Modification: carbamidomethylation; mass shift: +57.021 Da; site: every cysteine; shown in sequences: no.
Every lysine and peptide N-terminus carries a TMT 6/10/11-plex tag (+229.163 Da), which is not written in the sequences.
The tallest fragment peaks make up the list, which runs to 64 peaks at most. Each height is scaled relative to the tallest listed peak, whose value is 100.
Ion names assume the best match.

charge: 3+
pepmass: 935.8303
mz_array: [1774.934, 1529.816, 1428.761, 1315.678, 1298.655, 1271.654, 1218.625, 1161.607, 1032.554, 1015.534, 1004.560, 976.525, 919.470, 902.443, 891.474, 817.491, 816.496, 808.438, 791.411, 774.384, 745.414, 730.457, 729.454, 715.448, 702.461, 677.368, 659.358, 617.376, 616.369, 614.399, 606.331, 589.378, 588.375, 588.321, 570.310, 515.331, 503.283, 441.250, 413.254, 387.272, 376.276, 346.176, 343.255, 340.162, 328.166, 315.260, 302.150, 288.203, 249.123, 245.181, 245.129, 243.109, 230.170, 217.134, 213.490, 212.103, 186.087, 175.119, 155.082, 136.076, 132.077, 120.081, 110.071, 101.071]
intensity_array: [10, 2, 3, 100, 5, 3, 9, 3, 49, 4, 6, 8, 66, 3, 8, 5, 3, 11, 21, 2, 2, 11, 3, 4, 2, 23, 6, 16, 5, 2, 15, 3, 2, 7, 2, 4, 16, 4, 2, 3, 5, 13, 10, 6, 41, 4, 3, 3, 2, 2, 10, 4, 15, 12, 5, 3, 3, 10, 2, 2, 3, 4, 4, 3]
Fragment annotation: 1315.678 (y12), 919.470 (b7), 1032.554 (b8), 328.166 (internal-PFT-H2O), 677.368 (b5), 791.411 (b6), 606.331 (b4), 230.170 (tag ion), 346.176 (internal-PFT), 217.134 (internal-PF-CO), 175.119 (y1), 245.129 (internal-PF), 1218.625 (y11), 891.474 (a7), 976.525 (y8), 588.321 (b4-H2O), 659.358 (b5-H2O), 340.162 (internal-PGGQ), 1004.560 (a8), 1298.655 (y12-NH3), 515.331 (y4), 243.109 (internal-NQ), 1015.534 (b8-NH3), 715.448 (y6), 120.081 (immonium F), 902.443 (b7-NH3), 816.496 (y7), 186.087 (internal-AN), 1161.607 (y10), 288.203 (y2), 101.071 (immonium Q), 1428.761 (y13), 387.272 (y3), 212.103 (internal-PGG), 1529.816 (y14), 614.399 (y5), 774.384 (b6-NH3), 155.082 (internal-PG), 249.123 (internal-FT)
Interpretation: STSTANQLPFTLPGGQCTTVQVLR - 0.99
Monoisotopic mass: 2804.4694 Da
Error: -0.1 ppm
Explained intensity: 78%
Protein: Phospholipase D2 (PLD2, O14939)
Position in protein: 585-608
Organism: Homo sapiens
Neutral mass: 2804.469 Da
Residues whose order the peaks leave open: S1-T4, P9-F10, G15-Q16

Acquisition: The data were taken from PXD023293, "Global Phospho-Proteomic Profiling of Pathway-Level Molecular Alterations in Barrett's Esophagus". Origin (species): Homo sapiens. The sample: material: esophageal biopsy; multiplexed: Barrett's esophagus, paired adjacent normal and non-Barrett's control biopsies. Cleaved with trypsin. Mass spectrometer used: Q Exactive HF-X. Multiply charged fragments may be listed at their singly charged m/z, since the data were charge-deconvoluted.